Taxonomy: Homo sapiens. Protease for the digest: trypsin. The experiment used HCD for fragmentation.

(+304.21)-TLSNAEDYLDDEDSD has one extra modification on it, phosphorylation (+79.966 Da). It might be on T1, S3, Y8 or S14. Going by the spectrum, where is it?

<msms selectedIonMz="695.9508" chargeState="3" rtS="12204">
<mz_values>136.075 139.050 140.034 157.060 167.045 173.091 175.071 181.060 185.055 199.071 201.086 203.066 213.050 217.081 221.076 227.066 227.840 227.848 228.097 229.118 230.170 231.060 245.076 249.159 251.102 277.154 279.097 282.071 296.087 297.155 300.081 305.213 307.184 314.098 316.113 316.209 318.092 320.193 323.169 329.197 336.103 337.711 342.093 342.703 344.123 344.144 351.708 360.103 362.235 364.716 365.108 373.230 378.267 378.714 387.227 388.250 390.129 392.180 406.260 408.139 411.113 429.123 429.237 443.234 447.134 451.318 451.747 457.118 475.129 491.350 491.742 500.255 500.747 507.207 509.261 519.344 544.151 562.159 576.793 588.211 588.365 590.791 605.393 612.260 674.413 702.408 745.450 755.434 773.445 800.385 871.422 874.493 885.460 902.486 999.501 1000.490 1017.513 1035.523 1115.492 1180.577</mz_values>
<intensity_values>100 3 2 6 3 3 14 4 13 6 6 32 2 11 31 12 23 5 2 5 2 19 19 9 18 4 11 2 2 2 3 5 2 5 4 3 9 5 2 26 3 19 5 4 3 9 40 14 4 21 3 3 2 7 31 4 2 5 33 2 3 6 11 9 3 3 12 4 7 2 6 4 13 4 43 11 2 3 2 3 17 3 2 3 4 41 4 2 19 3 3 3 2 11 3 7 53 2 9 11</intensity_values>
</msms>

The site is S3: (+304.21)-TLS(+79.97)NAEDYLDDEDSD. The assignment to S3 agrees with b1 at 406.260 and b2 at 519.344, while the assignment to T1 does not. The ions b4 at 800.385, b5 at 871.422 and b7 at 1115.492 fit S3 and not Y8. It is S3, and not S14, that fits y2 at 221.076, b4 at 800.385 and b7 at 1115.492.

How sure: 0.99
Interpreted peaks: [(221.076, "y2 +SD"), (336.103, "y3 +D"), (406.260, "b1 +(+304.21)-T"), (519.344, "b2 +L"), (800.385, "b4 +S(+79.97)N"), (871.422, "b5 +A"), (1115.492, "b7 +ED"), (203.066, "y2-H2O"), (318.092, "y3-H2O"), (447.134, "y4-H2O"), (562.159, "y5-H2O"), (588.365, "b3-H3PO4"), (702.408, "b4-H3PO4"), (773.445, "b5-H3PO4"), (902.486, "b6-H3PO4"), (1017.513, "b7-H3PO4"), (1180.577, "b8-H3PO4"), (378.267, "a1"), (491.350, "a2"), (316.113, "internal AED"), (342.093, "internal DDE-H2O"), (344.144, "internal LDD"), (360.103, "internal DDE"), (390.129, "internal EDY-H2O"), (392.180, "internal DYL"), (408.139, "internal EDY"), (475.129, "internal DDED"), (507.207, "internal DYLD"), (136.075, "immonium Y"), (305.213, "tag ion")]